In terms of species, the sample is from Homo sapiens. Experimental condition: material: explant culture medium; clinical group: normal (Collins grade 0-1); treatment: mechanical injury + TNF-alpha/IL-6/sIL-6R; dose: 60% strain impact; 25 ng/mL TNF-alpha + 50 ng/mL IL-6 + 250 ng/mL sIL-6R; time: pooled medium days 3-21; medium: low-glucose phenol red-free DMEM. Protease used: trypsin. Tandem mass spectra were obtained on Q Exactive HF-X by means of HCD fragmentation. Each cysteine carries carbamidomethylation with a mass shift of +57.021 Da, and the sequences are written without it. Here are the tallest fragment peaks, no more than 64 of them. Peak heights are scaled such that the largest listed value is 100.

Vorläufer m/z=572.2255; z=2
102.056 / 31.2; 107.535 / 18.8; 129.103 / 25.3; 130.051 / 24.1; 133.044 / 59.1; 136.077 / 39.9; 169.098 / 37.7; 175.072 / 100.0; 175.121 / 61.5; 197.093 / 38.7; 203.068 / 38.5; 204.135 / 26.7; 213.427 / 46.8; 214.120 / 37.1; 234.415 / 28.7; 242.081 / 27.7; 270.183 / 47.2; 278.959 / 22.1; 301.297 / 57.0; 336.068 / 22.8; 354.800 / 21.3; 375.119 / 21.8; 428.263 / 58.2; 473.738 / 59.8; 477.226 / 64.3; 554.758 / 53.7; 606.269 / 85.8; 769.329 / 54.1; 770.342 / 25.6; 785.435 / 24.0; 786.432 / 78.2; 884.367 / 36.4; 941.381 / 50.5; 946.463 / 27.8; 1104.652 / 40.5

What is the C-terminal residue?
R, that is, arginine.

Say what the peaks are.
175.072 → a2
606.269 → y5
477.226 → y4
175.121 → y1
133.044 → Imm-C(cam)
769.329 → y6
941.381 → y8
136.077 → Imm-Y
203.068 → b2
884.367 → y7
102.056 → Imm-E
242.081 → b3-H2O
375.119 → b4

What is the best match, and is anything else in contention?
  DSGDYECAAR: 99%